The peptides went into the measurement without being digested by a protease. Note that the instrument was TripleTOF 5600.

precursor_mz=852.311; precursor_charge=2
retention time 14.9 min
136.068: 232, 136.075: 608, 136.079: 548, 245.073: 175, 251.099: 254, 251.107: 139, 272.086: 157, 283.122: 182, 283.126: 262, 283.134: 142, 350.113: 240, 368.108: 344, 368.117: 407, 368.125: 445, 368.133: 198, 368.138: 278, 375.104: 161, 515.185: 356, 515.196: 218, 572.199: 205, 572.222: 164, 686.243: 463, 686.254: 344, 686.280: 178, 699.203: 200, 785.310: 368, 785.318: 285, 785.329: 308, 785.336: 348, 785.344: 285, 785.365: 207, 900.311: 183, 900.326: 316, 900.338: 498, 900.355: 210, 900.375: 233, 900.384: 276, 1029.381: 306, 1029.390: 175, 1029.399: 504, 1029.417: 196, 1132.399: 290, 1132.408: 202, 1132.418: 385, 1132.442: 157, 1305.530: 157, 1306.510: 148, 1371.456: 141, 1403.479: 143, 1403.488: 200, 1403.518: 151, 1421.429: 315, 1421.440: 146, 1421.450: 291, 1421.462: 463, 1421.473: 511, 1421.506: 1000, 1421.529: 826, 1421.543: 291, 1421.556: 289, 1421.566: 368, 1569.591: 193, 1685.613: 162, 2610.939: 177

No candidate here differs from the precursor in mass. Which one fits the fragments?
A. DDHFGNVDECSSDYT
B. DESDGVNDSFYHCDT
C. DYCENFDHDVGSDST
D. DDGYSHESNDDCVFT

A = DDHFGNVDECSSDYT. b and y ions matched: 13 for A, 1 for B, 0 for C and 2 for D.

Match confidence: very high
Ion assignments:
136.075  immonium Y
283.126  y2
350.113  b3-H2O
368.117  b3
515.185  b4
515.196  b9^2+
572.199  b5
572.222  y5
686.254  b6
785.318  b7
900.355  b8
1029.390  b9
1132.399  b10
1132.408  y10
1403.479  b13-H2O
1421.506  b13